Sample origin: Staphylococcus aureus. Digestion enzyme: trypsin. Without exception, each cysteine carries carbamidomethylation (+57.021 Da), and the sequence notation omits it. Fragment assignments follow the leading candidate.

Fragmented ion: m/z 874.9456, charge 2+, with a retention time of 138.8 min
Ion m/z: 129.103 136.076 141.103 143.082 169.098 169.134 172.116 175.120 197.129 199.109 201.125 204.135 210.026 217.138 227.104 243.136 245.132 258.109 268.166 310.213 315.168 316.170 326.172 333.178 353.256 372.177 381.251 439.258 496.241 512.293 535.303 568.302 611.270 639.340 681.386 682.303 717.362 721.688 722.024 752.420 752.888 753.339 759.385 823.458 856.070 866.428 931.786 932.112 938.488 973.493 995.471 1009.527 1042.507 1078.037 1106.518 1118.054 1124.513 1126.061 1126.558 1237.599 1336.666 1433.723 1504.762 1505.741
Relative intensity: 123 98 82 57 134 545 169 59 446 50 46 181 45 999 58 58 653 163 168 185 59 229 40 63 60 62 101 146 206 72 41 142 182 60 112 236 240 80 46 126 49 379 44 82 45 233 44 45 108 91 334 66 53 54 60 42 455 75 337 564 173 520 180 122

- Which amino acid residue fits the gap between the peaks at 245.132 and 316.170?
  A residue mass of 71.037, that of alanine (A), matches the observed gap of 71.038.

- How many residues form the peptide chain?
  Residue count: 16.

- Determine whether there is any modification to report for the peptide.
  No reportable modification.

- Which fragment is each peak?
  y2 = 204.14, y3 = 333.18, y4 = 496.24, y5 = 611.27, y6 = 682.30, y7 = 753.34, y8 = 866.43, y9 = 995.47, y10 = 1124.51, y11 = 1237.60, y12 = 1336.67, y13 = 1433.72, y13++ = 717.36, y14 = 1504.76, y14++ = 752.89, b2 = 245.13, b3 = 316.17, b5 = 512.29, y1-H2O = 129.10, y3-H2O = 315.17, a2 = 217.14, int. AP-CO = 141.10, int. AA = 143.08, int. AP = 169.10, int. PV-CO = 169.13, int. PV = 197.13, int. LE = 243.14, int. AAD = 258.11, int. APV = 268.17, int. PVL = 310.21, int. LEE = 372.18, int. IAPV = 381.25, int. PVLE = 439.26, int. PVLEE = 568.30, int. PVLEEL = 681.39, imm(Y) = 136.08

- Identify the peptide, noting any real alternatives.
  MIAPVLEELAADYEGK
Est. probability: 0.99

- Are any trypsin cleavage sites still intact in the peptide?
  There are none.

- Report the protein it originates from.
  Thioredoxin (trxA, P0A0K6), residues 34 to 49; it is shared, with other genes numbering 1.